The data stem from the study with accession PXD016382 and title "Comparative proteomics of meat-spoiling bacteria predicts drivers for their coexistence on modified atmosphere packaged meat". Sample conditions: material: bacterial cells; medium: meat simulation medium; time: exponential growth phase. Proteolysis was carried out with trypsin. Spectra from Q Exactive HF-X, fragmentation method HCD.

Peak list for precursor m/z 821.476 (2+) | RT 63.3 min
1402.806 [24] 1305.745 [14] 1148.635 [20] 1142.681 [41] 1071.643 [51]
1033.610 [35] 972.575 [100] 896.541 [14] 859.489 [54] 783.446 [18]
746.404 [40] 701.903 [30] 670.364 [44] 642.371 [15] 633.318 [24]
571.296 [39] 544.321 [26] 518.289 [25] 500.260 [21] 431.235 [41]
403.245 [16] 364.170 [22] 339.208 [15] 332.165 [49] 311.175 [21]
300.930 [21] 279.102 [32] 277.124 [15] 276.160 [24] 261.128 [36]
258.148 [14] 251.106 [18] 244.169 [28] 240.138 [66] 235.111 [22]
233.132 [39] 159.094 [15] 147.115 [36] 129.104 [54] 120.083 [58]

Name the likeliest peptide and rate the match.
[Gln->pyro-Glu]-QKPYAVLLLDEIEK (90%)

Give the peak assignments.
{"129.10": "y1-H2O", "147.12": "y1", "233.13": "PY-CO internal", "235.11": "YA internal", "240.14": "b2", "258.15": "y2-H2O", "261.13": "PY internal", "276.16": "y2", "332.17": "PYA internal", "431.24": "PYAV internal", "500.26": "b4", "518.29": "y4", "544.32": "PYAVL internal", "571.30": "b5", "633.32": "y5", "642.37": "a6", "670.36": "b6", "701.90": "y12(2+)", "746.40": "y6", "783.45": "b7", "859.49": "y7", "896.54": "b8", "972.58": "y8", "1071.64": "y9", "1142.68": "y10", "1305.75": "y11", "1402.81": "y12"}

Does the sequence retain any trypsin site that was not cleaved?
None.

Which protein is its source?
ATP-dependent Clp protease ATP-binding subunit (CNY62_06330, A0A1D2KCM1, Brochothrix thermosphacta), residues 607 to 620 (not unique: other genes encoding it, 1).